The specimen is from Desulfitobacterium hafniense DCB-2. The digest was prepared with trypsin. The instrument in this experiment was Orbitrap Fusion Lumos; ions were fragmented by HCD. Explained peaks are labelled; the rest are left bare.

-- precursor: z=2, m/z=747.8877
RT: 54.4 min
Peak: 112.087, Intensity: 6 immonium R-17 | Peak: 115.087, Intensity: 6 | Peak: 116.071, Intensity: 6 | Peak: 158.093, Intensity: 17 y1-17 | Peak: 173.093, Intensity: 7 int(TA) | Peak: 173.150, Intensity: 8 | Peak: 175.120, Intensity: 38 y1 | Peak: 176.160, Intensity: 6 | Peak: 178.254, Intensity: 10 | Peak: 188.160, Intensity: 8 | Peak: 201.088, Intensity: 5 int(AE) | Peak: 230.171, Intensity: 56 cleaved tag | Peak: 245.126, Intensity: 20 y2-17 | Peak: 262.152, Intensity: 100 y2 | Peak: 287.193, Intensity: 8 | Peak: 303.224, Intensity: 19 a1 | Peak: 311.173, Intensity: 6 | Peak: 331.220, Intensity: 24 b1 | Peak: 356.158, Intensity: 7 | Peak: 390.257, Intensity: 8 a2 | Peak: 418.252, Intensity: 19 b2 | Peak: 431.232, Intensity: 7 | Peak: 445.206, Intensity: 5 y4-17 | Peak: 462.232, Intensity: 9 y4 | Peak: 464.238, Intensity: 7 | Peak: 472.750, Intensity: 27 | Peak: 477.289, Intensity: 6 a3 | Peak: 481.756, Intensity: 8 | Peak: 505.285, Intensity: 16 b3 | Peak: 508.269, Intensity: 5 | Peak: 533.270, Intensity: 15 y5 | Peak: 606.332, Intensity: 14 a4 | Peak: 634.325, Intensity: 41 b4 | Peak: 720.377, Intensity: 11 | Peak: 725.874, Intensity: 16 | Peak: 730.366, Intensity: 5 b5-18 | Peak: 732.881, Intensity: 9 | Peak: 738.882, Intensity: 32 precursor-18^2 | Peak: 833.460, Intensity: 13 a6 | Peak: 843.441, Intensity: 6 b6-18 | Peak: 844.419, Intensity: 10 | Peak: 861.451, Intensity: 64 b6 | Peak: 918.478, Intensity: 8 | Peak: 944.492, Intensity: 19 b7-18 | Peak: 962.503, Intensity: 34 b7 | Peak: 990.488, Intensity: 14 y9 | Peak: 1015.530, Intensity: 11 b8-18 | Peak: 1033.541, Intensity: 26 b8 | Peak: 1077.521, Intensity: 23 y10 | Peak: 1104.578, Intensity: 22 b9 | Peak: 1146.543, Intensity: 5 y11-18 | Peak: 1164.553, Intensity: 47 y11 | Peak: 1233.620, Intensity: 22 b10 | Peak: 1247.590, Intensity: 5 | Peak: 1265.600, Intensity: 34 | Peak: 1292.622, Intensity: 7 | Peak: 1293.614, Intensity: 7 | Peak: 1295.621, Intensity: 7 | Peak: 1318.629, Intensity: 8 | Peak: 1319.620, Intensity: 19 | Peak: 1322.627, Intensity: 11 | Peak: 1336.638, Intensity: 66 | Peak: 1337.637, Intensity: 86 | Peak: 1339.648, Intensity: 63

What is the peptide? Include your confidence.
1. [+229.1629]-TSSENLTAAESR (confident)

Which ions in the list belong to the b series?
b1, b2, b3, b4, b6, b7, b8, b9 and b10.

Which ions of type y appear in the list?
y1, y2, y4, y5, y9, y10 and y11.

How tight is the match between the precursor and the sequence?
The theoretical m/z is 747.8835, which gives an error of +5.6 ppm.

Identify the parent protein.
Flagellin (Dhaf_4189, B8FTV4), residues 332 to 343.